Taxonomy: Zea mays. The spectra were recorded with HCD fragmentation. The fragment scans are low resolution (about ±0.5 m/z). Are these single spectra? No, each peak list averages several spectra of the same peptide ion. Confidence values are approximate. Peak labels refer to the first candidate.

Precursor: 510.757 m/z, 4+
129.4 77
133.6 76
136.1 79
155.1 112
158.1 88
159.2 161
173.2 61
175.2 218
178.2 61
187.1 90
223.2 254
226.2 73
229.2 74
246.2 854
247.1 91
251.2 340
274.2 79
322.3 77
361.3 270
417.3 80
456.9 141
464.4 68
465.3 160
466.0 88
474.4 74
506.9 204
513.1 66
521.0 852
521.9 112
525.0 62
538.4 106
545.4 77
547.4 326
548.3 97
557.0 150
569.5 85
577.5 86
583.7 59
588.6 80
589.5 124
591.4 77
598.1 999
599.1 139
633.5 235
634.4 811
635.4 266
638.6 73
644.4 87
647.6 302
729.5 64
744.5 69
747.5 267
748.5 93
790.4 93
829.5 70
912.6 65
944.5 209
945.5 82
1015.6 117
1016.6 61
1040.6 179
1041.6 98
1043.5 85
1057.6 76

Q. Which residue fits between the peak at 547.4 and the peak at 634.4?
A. The gap equals 87.0 and corresponds to serine (S), which has a residue mass of 87.0.

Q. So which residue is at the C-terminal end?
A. R (arginine).

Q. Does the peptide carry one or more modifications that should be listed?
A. None to report.

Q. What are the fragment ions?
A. y1 +R = 175.2, y2 +A = 246.2, y3 +D = 361.3, y4 +W = 547.4, y4²⁺ = 274.2, y5 +S = 634.4, y6 +L = 747.5, b2 +HL = 251.2, b7 = 912.6, b7²⁺ = 456.9, b8 +Q = 1040.6, b8²⁺ = 521.0, b9²⁺ +P = 569.5, b10²⁺ +G = 598.1, b11²⁺ +V = 647.6, y1-NH3 = 158.1, y2-NH3 = 229.2, y6-H2O = 729.5, y7-NH3 = 829.5, a2 = 223.2, W immonium = 159.2, y4+i = 548.3, y5+i = 635.4, y6+i = 748.5, b8+i = 1041.6

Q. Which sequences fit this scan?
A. HLFDRDQQPGVLSWDAR, probability 99%

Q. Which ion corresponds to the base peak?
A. m/z 598.1, ion b10²⁺, the first 10 residues (HLFDRDQQPG), charge 2+.

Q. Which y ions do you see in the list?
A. y1, y2, y3, y4, y5 and y6.

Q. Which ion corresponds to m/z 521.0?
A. The peak at m/z 521.0 is the ion b8²⁺, which here means the first 8 residues (HLFDRDQQ), charge 2+.